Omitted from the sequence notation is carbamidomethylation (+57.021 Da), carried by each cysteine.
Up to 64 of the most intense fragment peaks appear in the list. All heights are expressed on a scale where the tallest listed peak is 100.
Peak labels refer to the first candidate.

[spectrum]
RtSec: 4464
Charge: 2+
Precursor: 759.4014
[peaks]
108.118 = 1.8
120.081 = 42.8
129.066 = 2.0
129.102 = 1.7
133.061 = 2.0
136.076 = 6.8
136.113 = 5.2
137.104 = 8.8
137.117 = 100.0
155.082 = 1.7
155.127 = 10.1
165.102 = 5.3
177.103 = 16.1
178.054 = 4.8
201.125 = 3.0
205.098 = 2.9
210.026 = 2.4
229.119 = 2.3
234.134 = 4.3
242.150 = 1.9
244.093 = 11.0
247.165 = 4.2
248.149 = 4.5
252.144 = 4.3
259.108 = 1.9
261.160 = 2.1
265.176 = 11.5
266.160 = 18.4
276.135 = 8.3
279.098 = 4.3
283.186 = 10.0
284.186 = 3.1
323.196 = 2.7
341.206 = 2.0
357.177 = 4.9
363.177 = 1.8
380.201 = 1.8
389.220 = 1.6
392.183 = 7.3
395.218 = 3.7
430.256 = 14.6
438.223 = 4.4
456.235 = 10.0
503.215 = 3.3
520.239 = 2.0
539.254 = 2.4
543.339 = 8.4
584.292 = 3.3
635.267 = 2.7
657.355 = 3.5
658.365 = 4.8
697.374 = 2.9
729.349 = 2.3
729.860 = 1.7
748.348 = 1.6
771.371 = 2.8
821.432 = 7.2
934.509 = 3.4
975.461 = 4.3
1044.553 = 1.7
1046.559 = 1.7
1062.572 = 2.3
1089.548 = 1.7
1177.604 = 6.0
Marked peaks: 120.081 imm(F), 136.076 imm(Y), 137.117 y(1)-H2O, 155.127 y(1), 177.103 a(2), 201.125 internal DI-CO, 205.098 b(2), 229.119 internal DI, 242.150 internal QI, 244.093 internal DQ, 252.144 internal K[Label:13C(6)15N(2)]D, 261.160 internal IF, 265.176 y(2)-H2O, 266.160 y(2)-NH3, 276.135 internal FQ, 279.098 internal YD, 283.186 y(2), 284.186 internal FK[Label:13C(6)15N(2)], 323.196 b(3)-H2O, 341.206 b(3), 357.177 internal DQI, 380.201 internal K[Label:13C(6)15N(2)]DQ, 389.220 internal IFQ, 392.183 internal IYD, 430.256 y(3), 438.223 b(4)-H2O, 456.235 b(4), 520.239 internal DQIY, 539.254 internal YDIF, 543.339 y(4), 584.292 b(5), 657.355 y(10) 2+, 658.365 y(5), 697.374 b(6), 821.432 y(6), 934.509 y(7), 975.461 b(8), 1044.553 y(8)-H2O, 1062.572 y(8), 1177.604 y(9)
Rank 1: GFK[Label:13C(6)15N(2)]DQIYDIFQK[Label:13C(6)15N(2)]
Reliability: secure, 99%
Monoisotopic mass: 1516.7897 Da
Explained intensity: 83%
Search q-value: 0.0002
Protein match: Eukaryotic initiation factor 4A-I (EIF4A1, P60842)
Neutral mass: 1516.788 Da
Stretches of unproven order: G1-F2

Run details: The material is from Homo sapiens. Sample conditions: strain: HEK293; material: cells; extract: streptavidin pulldown; silac mix: light naive cells vs heavy SBP-tagged eIF4A1-expressing cells. Protease for the digest: trypsin. Instrument | Q Exactive.